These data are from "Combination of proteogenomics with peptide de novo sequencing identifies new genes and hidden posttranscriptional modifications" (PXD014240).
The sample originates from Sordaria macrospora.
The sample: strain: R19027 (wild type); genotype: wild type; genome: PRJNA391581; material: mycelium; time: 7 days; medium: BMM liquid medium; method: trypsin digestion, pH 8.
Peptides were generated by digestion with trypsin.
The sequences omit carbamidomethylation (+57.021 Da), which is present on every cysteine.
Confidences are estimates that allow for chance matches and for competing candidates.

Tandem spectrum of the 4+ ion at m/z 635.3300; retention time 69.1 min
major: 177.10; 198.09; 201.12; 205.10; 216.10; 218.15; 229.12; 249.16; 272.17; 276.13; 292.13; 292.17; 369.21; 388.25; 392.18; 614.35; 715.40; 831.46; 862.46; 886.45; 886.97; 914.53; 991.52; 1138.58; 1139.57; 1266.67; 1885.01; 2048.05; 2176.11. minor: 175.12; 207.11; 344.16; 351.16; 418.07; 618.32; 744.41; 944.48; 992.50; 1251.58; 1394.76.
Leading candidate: FGASGAYLDVYKKFEFTPEGIAK
Probability: 0.99
Runners-up: none
Modified residues: none | Calculated monoisotopic mass: 2537.2842 Da | Mass error: +2.6 ppm | Bond coverage: 15 of 22 | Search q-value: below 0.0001 | Taxon: Sordaria macrospora | Order not shown by the fragments: F1-G2, G5-A6, D9-Y11, P18-E19, G20-I21, A22-K23
Explained peaks:
  177.10 a2
  198.09 internal GAS-H2O
  201.12 y2-NH3
  205.10 b2
  216.10 internal GAS
  218.15 y2
  229.12 internal LD
  276.13 b3
  292.13 internal GAY
  292.17 internal YK
  388.25 y4
  392.18 internal YLD
  614.35 y6
  715.40 y7
  862.46 y8
  886.45 y15^2
  991.52 y9
  1138.58 y10
  1266.67 y11
  1394.76 y12
  1885.01 y16
  2048.05 y17
  2176.11 y19